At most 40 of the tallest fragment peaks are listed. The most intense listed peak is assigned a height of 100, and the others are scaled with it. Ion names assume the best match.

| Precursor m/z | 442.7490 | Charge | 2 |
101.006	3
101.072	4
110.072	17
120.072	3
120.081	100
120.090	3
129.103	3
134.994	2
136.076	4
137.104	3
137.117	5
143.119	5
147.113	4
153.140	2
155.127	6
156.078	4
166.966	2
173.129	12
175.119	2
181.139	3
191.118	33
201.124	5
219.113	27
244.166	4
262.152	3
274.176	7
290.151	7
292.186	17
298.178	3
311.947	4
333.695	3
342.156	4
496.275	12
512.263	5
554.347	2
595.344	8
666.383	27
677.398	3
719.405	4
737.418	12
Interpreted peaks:
immonium H 110.072
immonium F 120.081
y1-H2O 137.117
y1 155.127
a2 191.118
b2 219.113
a3 262.152
y2-H2O 274.176
b3 290.151
y2 292.186
y5(2+) 298.178
y6(2+) 333.695
internal GFH 342.156
y4 496.275
y5 595.344
y6 666.383
y7 737.418
Proposed sequence: FAAVGFHK(+8) (99%)
PTMs: a heavy SILAC label on K8
Molecular formula: C37[13C]6H61N9[15N]2O9
Precursor error: +4.4 ppm
Share of listed intensity explained: 77%
Organism: Homo sapiens
Observed mass: 883.483 Da
Residues the ladder does not order: G5-F6

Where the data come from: Sample source (organism): Homo sapiens. The sample: strain: SNU-16; material: cells; health: stomach cancer; fraction: fraction 6. The digest was prepared with trypsin. Which instrument and fragmentation? Q Exactive and HCD.